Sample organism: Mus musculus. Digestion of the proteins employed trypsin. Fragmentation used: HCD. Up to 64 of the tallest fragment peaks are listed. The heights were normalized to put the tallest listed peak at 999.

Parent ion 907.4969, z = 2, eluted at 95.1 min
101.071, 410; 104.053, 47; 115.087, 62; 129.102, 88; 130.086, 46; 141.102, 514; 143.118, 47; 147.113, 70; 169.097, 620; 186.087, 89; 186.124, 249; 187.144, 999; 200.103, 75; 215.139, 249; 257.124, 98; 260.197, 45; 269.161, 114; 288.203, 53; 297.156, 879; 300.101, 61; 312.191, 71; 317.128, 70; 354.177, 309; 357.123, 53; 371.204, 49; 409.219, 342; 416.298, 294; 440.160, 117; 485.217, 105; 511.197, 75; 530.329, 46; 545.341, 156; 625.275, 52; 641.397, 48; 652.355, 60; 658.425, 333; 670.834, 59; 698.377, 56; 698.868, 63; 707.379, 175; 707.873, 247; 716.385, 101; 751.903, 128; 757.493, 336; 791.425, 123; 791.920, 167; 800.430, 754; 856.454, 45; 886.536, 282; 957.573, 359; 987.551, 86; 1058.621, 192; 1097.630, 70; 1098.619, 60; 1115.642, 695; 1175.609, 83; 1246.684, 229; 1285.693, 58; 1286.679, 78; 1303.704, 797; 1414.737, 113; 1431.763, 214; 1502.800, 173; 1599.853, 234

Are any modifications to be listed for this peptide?
No, nothing to report.

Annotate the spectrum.
147.113 y1 +K | 260.197 y2 +L | 416.298 y3 +R | 545.341 y4 +E | 658.425 y5 +L | 757.493 y6 +V | 886.536 y7 +E | 957.573 y8 +A | 1058.621 y9 +T | 1115.642 y10 +G | 1246.684 y11 +M | 1303.704 y12 +G | 652.355 y12^2 | 1431.763 y13 +Q | 716.385 y13^2 | 1502.800 y14 +A | 751.903 y14^2 | 1599.853 y15 +P | 800.430 y15^2 | 215.139 b2 +TL | 312.191 b3 +P | 129.102 y1-18 | 130.086 y1-17 | 641.397 y5-17 | 1097.630 y10-18 | 1098.619 y10-17 | 1285.693 y12-18 | 1286.679 y12-17 | 1414.737 y13-17 | 707.379 y13-18^2 | 707.873 y13-17^2 | 791.425 y15-18^2 | 791.920 y15-17^2 | 187.144 a2 | 141.102 PA-28 internal | 169.097 PA internal | 186.087 QG internal | 200.103 AQ internal | 257.124 AQG internal | 297.156 PAQ internal | 317.128 QGM internal | 354.177 PAQG internal | 485.217 PAQGM internal | 101.071 Q immonium | 104.053 M immonium

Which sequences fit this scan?
1) TLPAQGMGTAEVLERLK (confidence 0.99)

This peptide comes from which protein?
Sphingosine-1-phosphate lyase 1 (Sgpl1, Q8R0X7), residues 115 to 131.